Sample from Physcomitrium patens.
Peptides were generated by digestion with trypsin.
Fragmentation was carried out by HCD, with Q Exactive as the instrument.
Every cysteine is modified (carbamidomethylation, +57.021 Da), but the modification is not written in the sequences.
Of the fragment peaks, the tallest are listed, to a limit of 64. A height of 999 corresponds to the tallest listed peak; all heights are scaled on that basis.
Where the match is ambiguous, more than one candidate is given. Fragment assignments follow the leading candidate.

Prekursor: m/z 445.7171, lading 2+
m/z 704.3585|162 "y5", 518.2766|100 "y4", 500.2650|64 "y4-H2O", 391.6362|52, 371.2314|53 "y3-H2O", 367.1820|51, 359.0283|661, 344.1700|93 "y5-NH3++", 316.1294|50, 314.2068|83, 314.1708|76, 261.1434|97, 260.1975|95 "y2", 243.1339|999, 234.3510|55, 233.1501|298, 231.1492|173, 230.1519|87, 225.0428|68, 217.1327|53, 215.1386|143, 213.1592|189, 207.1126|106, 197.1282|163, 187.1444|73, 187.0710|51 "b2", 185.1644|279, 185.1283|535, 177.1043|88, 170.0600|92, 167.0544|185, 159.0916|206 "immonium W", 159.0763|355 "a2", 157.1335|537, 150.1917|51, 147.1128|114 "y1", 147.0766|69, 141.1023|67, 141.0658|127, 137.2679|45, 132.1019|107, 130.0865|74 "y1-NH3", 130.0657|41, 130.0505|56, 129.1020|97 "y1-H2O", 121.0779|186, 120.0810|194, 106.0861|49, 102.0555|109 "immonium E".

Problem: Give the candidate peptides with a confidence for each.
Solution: DAWEELK
P(correct): 0.90

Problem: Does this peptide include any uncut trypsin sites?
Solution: No site was missed.